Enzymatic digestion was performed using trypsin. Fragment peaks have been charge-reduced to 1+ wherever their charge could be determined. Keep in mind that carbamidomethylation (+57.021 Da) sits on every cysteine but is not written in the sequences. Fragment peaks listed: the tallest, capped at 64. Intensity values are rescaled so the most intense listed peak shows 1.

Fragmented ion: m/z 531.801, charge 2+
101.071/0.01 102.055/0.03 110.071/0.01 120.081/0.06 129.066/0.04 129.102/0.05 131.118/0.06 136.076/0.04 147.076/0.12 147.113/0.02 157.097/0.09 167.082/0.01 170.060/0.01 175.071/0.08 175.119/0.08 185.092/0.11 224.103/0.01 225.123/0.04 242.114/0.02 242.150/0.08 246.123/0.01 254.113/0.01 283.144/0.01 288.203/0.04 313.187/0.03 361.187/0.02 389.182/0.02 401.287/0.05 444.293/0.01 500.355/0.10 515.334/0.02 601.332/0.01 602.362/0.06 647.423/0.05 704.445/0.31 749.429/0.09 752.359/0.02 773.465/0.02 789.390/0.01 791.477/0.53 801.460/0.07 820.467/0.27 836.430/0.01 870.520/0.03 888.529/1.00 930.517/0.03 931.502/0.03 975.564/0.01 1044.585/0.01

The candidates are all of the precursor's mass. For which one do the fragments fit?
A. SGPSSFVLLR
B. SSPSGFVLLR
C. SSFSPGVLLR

Option B. b and y ion matches: 7 for A, 10 for B and 7 for C.

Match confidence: firm, 99%
Identified fragments:
imm. F: 120.081
a2: 147.076
internal-SP-CO: 157.097
internal-SP-H2O: 167.082
b2: 175.071
y1: 175.119
internal-SP: 185.092
internal-PSG-H2O: 224.103
internal-PSG: 242.114
b3-H2O: 254.113
y2: 288.203
internal-PSGF: 389.182
y3: 401.287
y4: 500.355
internal-PSGFVL: 601.332
y5: 647.423
y6: 704.445
y7-H2O: 773.465
y7: 791.477
y8-H2O: 870.520
y8: 888.529
y9: 975.564